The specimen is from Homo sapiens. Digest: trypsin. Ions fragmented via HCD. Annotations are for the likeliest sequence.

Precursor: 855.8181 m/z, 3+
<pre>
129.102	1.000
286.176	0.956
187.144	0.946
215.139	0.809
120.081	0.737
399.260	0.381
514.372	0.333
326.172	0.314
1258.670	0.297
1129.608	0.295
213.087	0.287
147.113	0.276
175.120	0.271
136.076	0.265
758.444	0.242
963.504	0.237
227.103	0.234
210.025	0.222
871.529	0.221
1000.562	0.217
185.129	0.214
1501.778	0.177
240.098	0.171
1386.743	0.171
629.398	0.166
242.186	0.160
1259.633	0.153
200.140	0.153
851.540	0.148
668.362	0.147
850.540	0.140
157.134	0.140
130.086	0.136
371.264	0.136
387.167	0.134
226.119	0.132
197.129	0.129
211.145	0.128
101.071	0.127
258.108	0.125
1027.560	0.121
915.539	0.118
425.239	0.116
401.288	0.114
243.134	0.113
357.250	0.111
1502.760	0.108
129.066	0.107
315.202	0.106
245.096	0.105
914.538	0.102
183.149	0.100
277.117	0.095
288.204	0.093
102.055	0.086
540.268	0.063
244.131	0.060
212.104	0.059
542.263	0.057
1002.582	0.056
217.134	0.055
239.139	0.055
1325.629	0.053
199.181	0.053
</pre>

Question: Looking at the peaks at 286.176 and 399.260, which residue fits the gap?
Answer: The interval measures 113.084 and matches leucine or isoleucine (L/I), residue mass 113.084.

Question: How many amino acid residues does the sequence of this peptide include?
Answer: The peptide has 22 residues.

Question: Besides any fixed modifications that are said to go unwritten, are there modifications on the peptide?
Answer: Yes, namely deamidation on Q17.

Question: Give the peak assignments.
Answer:
- 286.176: b3
- 187.144: a2
- 215.139: b2
- 399.260: b4
- 514.372: y4
- 326.172: internal PDI
- 1258.670: y10
- 1129.608: y9
- 213.087: internal PD
- 175.120: y1
- 758.444: y6
- 963.504: y16++
- 871.529: y7
- 1000.562: y8
- 185.129: internal LA
- 1501.778: y12
- 1386.743: y11
- 629.398: y5
- 242.186: internal IK
- 668.362: internal PDIVDK
- 157.134: internal LA-CO
- 371.264: a4
- 197.129: b2-H2O
- 1027.560: y17++
- 425.239: internal PDIV
- 401.288: y3
- 243.134: internal EI
- 315.202: y5++
- 288.204: y2
- 102.055: E immonium
- 540.268: internal PDIVD
- 244.131: internal DK

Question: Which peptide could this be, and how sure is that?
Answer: TLAIIKPDIVDKEEEIQ(+0.98)DIILR, probability 0.99

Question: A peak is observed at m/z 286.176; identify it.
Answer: At m/z 286.176 the ion is b3, which denotes the first 3 residues (TLA), charge 1+.

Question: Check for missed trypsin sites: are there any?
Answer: 1, C-terminal to K12.

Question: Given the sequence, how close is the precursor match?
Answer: Error in ppm: +0.5 (calculated m/z 855.8177).